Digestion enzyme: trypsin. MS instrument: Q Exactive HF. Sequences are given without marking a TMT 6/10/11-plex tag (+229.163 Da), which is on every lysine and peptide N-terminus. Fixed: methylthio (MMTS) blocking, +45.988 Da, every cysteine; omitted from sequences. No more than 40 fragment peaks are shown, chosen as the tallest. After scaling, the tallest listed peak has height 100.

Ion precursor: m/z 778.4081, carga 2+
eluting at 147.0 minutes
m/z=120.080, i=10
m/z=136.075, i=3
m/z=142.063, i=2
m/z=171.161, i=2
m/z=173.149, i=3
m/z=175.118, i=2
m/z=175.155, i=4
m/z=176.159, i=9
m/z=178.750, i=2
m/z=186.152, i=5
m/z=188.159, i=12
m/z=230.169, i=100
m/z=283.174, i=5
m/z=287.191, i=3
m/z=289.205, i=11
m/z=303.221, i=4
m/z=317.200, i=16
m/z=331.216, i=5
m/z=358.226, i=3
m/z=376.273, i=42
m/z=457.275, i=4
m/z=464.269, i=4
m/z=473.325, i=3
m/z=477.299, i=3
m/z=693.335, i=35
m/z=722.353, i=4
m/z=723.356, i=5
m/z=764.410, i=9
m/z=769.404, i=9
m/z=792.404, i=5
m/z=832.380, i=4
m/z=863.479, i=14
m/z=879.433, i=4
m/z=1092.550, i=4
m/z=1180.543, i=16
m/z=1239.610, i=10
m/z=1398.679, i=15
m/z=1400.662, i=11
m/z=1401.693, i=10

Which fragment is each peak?
y1 = 376.273 | y4 = 764.410 | y5 = 863.479 | y8 = 1092.550 | y9 = 1239.610 | b1 = 317.200 | b2 = 464.269 | b5 = 693.335 | b6 = 792.404 | b7 = 879.433 | b9 = 1180.543 | a1 = 289.205 | p-H2O++ = 769.404 | imm(F) = 120.080 | whole tag = 230.169

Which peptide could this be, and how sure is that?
{"SFGGDVSWDK": "very strong, 99%"}